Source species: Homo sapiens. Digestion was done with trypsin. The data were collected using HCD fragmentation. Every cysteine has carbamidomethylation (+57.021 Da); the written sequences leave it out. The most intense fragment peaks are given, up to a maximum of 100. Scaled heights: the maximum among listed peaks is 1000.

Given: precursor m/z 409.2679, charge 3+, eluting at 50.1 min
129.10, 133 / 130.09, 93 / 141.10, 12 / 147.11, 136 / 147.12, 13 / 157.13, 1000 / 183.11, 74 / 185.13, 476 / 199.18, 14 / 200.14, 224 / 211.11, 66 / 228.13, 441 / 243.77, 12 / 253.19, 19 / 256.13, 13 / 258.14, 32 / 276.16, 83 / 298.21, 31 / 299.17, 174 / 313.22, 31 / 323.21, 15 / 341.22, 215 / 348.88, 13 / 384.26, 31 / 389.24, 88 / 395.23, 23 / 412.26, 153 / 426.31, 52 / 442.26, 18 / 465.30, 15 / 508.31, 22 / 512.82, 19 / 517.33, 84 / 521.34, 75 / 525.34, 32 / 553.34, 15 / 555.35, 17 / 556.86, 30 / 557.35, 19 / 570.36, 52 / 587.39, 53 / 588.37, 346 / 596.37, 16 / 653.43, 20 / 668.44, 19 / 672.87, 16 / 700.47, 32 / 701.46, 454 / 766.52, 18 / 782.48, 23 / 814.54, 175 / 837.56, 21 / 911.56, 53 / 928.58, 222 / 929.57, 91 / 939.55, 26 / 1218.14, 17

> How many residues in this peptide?
It has 11 residues.

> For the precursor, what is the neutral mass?
1224.782 Da, calculated as (m/z − 1.00728) × 3.

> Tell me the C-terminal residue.
Lysine (K).

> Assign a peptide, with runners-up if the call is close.
1. LAINLLAKLQ[Deamidated]K | 0.99

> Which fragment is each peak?
y1 147.11, y2 276.16, y3 389.24, y4 517.33, y5 588.37, y6 701.46, y7 814.54, y8 928.58, y9++ 521.34, y10++ 556.86, b2 185.13, b3 298.21, b4 412.26, b5 525.34, b8 837.56, y1-H2O 129.10, y1-NH3 130.09, y2-H2O 258.14, y8-NH3 911.56, y9-NH3++ 512.82, b4-NH3 395.23, b5-NH3 508.31, a2 157.13, a4 384.26, internal AK 200.14, internal IN 228.13, internal AIN 299.17, internal LAK 313.22, internal INL 341.22, internal LLAK 426.31, internal AKLQ[Deamidated] 442.26

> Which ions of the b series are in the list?
b2, b3, b4, b5 and b8.

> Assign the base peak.
The signal at m/z 157.13 is annotated a2: the first 2 residues (LA), charge 1+, minus CO.

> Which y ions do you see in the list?
y1, y2, y3, y4, y5, y6, y7, y8, y9 and y10.

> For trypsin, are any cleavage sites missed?
No cut occurred after K8, so the count is 1.